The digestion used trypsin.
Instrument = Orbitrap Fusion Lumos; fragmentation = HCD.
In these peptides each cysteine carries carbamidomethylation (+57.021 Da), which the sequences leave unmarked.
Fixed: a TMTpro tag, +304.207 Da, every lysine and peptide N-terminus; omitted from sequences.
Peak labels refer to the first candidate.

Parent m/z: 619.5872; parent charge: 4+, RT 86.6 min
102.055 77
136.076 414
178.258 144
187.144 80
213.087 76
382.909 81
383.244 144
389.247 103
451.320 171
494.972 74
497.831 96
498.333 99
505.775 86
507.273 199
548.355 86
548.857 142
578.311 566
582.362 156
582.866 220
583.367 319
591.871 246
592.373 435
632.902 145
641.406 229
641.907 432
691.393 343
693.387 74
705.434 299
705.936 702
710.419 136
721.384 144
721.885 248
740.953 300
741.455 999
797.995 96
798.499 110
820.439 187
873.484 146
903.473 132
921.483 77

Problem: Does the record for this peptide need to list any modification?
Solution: No, there is none to report.

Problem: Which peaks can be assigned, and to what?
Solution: 451.320 -> y(1) +K, 582.362 -> y(2) +M, 710.419 -> y(3) +Q, 873.484 -> y(4) +Y, 505.775 -> y(5)²⁺ +H, 721.384 -> y(9)²⁺, 507.273 -> b(2) +SD, 578.311 -> b(3) +A, 691.393 -> b(4) +L, 820.439 -> b(5) +E, 921.483 -> b(6) +T, 693.387 -> y(3)-NH3, 903.473 -> b(6)-H2O, 102.055 -> imm. E, 136.076 -> imm. Y, 721.885 -> y(9)²⁺ iso1

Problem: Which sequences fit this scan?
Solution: SDALETLGFLNHYQMK, very high